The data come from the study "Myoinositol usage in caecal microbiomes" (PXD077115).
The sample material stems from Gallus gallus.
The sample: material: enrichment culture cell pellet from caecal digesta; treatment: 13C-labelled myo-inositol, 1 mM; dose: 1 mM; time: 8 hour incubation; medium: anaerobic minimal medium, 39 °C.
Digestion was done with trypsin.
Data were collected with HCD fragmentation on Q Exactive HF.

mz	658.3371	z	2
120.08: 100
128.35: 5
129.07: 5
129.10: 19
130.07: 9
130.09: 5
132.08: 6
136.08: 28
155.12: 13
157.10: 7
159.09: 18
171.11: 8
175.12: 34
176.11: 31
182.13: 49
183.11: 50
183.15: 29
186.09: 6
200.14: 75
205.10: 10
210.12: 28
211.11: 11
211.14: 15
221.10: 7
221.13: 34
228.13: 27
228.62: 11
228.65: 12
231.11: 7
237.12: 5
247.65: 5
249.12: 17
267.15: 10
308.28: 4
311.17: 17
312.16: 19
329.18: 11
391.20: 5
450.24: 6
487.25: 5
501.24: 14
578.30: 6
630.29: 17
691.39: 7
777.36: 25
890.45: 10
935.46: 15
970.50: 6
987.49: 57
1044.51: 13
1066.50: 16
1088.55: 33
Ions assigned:
y1	175.12
y3	501.24
y4	630.29
y5	777.36
y6	890.45
y7	987.49
y8	1088.55
b2	228.13
b3	329.18
b2-18	210.12
b2-17	211.11
b3-18	311.17
b3-17	312.16
a2	200.14
int. PL-28	183.15
int. PL	211.14
int. PLFE	487.25
Imm-F	120.08
Imm-Y	136.08
ID: QVTPLFEYYR
Certainty: secure, 99%
Also possible: none close
Chemical formula: C63H90N14O17 | Calculated monoisotopic mass: 1314.6608 Da | Mass error: -0.9 ppm | Intensity explained: 57% | Backbone bonds with an ion: 7 of 9 | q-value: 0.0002 | Precursor neutral mass: 1314.660 Da | Order taken from the database: Q1-V2